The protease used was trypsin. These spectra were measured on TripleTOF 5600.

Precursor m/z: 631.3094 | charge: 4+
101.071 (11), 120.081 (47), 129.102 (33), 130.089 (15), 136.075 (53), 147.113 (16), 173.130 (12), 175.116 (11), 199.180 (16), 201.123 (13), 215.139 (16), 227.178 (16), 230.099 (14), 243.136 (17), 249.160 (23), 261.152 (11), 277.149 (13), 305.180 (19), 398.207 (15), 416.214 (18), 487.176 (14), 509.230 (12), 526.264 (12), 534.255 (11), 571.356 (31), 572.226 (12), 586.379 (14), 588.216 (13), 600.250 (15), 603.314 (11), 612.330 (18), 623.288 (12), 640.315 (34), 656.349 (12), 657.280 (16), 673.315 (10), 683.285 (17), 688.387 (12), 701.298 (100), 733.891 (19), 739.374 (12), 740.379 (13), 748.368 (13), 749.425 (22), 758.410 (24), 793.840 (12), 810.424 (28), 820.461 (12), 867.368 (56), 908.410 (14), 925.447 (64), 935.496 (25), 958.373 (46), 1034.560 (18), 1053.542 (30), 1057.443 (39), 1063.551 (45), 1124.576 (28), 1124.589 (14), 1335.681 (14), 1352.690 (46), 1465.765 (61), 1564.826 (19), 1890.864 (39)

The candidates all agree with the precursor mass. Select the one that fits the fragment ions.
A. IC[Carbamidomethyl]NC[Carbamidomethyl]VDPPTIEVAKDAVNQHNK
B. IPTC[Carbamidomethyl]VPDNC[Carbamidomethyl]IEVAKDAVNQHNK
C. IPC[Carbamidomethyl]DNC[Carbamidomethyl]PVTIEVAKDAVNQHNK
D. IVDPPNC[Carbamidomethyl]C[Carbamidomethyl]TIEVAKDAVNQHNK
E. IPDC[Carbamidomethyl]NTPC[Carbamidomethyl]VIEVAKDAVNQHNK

E = IPDC[Carbamidomethyl]NTPC[Carbamidomethyl]VIEVAKDAVNQHNK. b and y ions matched in the spectrum: 14 for A, 14 for B, 15 for C, 14 for D and 18 for E.

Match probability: 0.99
Peak identities: {"101.071": "Imm-Q", "129.102": "y1-H2O", "147.113": "y1", "215.139": "internal IE-CO", "243.136": "internal IE", "261.152": "y2", "398.207": "y3", "526.264": "y4", "600.250": "b5", "603.314": "y11-H2O 2+", "612.330": "y11 2+", "623.288": "y5-NH3", "640.315": "y5", "683.285": "b6-H2O", "701.298": "b6", "739.374": "y6", "810.424": "y7", "908.410": "y8-NH3", "925.447": "y8", "958.373": "b8", "1053.542": "y9", "1057.443": "b9", "1124.576": "y10", "1335.681": "y12-NH3", "1352.690": "y12", "1465.765": "y13", "1564.826": "y14"}